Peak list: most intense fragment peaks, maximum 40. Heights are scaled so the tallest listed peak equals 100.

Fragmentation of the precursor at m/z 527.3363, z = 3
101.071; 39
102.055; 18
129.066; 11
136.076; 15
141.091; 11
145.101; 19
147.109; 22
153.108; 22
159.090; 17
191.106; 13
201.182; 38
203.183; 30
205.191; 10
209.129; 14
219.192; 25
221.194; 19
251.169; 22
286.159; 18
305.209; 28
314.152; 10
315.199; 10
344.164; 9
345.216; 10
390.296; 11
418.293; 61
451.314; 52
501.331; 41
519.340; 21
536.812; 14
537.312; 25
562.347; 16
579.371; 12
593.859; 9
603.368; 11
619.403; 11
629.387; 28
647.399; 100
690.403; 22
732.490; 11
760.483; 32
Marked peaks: y1 +K[iTRAQ8plex] (451.314) | y2 +Q (579.371) | b1 +[iTRAQ8plex]-L (418.293) | b2 +T (519.340) | b3 +Q (647.399) | b4 +I (760.483) | y2-NH3 (562.347) | y3-NH3 (690.403) | b2-H2O (501.331) | b3-H2O (629.387) | a1 (390.296) | a3 (619.403) | a4 (732.490) | immonium Q (101.071) | cleaved tag (305.209)
Possible peptides:
1. [iTRAQ8plex]-LTQIIQQK[iTRAQ8plex], 99%
Mods: an iTRAQ 8-plex tag on the N-terminus and an iTRAQ 8-plex tag on K8; Formula: C57[13C]14H126N18[15N]2O19; Calculated monoisotopic mass: 1578.9919 Da; Precursor error: -3.0 ppm; Share of listed intensity explained: 54%; Bond coverage: 6 of 7; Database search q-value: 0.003; Neutral mass: 1578.987 Da; Residues whose order the peaks leave open: I5-Q6

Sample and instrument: The sample analysed here came from Capra hircus. Sample conditions: strain: Anhui white goat; material: ovary; itraq mix: prepubertal and pubertal ovaries. The digest was prepared with trypsin. The instrument was Q Exactive HF.